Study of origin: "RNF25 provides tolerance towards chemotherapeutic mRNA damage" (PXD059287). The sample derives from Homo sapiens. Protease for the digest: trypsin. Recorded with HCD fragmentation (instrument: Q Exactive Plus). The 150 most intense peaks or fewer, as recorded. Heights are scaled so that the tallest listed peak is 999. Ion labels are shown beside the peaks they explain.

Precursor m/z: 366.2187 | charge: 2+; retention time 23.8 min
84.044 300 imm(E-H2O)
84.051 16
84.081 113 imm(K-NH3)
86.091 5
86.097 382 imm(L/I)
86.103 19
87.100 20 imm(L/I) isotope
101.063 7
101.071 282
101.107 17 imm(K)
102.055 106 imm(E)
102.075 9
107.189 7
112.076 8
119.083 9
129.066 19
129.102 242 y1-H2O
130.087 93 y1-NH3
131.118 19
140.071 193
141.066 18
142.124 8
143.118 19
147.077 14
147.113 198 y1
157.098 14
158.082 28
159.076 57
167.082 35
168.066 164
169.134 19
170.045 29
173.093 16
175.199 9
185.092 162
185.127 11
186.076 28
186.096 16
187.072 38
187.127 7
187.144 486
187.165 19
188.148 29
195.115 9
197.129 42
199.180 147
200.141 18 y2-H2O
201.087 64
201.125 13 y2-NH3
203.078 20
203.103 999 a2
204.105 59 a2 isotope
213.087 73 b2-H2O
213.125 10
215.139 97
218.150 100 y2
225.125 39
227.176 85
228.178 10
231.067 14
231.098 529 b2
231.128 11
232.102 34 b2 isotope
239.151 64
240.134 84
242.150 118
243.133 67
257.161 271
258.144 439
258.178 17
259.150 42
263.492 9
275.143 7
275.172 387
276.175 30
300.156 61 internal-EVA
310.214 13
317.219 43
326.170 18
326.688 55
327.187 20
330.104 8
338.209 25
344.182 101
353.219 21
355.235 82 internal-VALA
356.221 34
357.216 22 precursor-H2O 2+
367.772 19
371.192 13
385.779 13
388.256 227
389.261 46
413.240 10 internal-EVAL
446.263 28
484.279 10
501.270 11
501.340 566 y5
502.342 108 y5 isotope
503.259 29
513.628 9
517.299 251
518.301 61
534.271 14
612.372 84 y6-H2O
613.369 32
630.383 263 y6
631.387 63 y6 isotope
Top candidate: TEVALAK (45%); TLAEVAK (10%)
The evidence is split between these peptides.